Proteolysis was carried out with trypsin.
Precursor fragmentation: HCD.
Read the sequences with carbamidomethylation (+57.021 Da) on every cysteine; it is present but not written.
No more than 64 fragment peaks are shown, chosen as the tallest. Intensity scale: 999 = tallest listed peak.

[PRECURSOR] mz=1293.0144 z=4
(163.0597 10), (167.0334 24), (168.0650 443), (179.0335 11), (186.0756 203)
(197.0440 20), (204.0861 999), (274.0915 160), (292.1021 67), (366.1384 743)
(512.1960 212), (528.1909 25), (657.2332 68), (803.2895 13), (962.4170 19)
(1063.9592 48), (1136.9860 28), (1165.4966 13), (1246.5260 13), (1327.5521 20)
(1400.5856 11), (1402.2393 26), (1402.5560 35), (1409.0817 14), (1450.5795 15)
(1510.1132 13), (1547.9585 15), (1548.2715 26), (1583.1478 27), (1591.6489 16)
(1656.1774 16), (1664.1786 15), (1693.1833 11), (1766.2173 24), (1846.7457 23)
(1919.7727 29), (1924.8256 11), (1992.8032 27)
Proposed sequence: unassigned
Neutral mass: 5168.028 Da